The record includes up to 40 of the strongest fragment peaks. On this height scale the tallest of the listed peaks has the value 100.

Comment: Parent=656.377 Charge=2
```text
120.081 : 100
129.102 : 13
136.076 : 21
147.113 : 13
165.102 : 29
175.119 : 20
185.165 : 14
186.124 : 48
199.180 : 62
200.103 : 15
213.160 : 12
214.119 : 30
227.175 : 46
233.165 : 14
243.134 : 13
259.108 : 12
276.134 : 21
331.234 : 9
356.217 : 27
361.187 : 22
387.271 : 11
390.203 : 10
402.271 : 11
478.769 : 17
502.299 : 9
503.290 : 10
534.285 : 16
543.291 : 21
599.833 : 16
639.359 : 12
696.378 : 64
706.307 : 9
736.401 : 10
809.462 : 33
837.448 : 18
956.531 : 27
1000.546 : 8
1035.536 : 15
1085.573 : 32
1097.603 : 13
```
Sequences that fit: {"LLEFLGHDVLR": 0.99}
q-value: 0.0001
Source protein: Probable arginine--tRNA ligase, cytoplasmic (PSYICH_LOCUS12745, A0A9P0D8P0)
Protein positions: 234-244
Precursor neutral mass: 1310.739 Da
Residues whose order the peaks leave open: V9-L10
Explained peaks: F immonium (120.081), y1 (175.119), internal VL-CO (185.165), a2 (199.180), internal VL (213.160), b2 (227.175), internal LE (243.134), b3 (356.217), y3 (387.271), internal LEF (390.203), y8^2 (478.769), y4 (502.299), b4 (503.290), y9-H2O^2 (534.285), y9^2 (543.291), y10^2 (599.833), y5 (639.359), y6 (696.378), y7 (809.462), y8 (956.531), y9 (1085.573)
Likely interfering peptide: NVFITGASGFLGK, charge 2, m/z 655.86; its peaks: y1 (147.113), b2 (214.119), b3 (361.187), y8 (736.401), y9 (837.448), y11 (1097.603)

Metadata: Sample source (organism): Psylliodes chrysocephalus. Sample details: material: whole body, adult females (pool of 4). The proteins underwent trypsin digestion. Acquisition: HCD on Q Exactive.